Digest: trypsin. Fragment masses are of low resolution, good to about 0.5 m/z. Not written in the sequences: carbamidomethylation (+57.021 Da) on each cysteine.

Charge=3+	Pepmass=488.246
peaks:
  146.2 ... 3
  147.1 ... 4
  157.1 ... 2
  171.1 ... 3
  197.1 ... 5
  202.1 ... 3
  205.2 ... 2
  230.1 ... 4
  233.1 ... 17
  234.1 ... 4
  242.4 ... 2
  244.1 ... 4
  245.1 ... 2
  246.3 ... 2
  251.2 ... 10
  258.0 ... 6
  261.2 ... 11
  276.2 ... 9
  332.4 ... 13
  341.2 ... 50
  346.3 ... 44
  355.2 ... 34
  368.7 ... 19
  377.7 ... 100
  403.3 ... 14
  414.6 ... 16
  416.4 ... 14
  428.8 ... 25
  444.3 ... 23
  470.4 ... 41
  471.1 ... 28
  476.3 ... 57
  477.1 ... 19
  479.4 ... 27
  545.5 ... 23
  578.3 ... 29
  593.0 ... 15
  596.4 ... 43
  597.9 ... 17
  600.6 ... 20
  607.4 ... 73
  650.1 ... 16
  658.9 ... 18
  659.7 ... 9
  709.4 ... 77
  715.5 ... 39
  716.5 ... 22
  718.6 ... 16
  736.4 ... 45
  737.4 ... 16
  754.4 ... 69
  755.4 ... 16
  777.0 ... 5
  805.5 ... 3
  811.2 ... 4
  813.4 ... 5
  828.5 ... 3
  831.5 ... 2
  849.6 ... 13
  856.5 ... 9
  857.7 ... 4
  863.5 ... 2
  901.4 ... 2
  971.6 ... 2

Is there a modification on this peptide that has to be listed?
Negative.

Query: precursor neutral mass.
1461.716 Da, from (m/z − 1.00728) × 3.

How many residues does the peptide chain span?
It has 12 residues.

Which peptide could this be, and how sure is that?
LHDETLFTEMVK 0.99

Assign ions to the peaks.
147.1 y1+
233.1 b2-H2O+
251.2 b2+
346.3 b6-H2O++
355.2 b6++
377.7 y6++
428.8 b7++
470.4 b8-H2O++
479.4 b8++
578.3 b5-H2O+
596.4 b5+
597.9 y10-H2O++
600.6 b10-H2O++
607.4 y5+
650.1 b11-H2O++
658.9 b11++
709.4 b6+
754.4 y6+
755.4 y6+ iso1
849.6 y7-H2O+
856.5 b7+
857.7 b7+ iso1

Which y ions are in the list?
y1, y5 and y6.

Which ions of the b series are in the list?
b2, b5, b6, b7, b8 and b11.

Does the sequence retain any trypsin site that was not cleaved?
None were missed.

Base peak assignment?
Assignment for m/z 377.7: y6++, i.e. the last 6 residues (FTEMVK), charge 2+.